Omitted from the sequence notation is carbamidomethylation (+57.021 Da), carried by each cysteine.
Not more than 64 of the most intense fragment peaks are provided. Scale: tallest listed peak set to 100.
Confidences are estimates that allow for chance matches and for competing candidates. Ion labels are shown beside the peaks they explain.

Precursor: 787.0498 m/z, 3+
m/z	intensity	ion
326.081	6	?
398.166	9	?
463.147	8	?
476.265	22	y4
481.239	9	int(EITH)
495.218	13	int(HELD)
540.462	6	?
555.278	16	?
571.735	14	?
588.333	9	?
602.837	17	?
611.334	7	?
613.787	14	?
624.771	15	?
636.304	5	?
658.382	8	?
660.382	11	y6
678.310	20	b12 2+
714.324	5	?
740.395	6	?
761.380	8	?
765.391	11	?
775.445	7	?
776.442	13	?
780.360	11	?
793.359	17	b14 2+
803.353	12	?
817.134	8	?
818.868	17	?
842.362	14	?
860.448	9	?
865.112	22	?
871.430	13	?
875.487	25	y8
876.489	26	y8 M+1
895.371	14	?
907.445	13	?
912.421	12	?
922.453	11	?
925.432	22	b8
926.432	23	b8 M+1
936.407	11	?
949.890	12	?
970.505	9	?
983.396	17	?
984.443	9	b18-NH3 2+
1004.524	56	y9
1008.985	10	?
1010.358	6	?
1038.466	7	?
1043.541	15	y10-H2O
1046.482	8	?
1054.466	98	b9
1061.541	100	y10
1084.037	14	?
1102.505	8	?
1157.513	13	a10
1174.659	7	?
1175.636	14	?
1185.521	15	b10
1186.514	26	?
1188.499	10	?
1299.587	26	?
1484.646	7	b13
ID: SEITHELDEMIGETNALTDIK, probable
Chemical formula: C99H163N25O39S
Theoretical neutral mass: 2358.1261 Da
Precursor mass error: +0.6 ppm
Share of listed intensity explained: 49%
Backbone bonds with an ion: 9 of 20
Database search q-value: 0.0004
Organism: Mus musculus
Neutral mass: 2358.128 Da
Order taken from the database: S1-D8, A16-L17, T18-K21

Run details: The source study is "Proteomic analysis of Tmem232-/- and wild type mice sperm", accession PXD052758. The sample was obtained from Mus musculus. Proteolysis: trypsin. Instrument for these spectra: timsTOF Pro. Where isotope peaks gave a fragment's charge, it was converted to its singly charged m/z.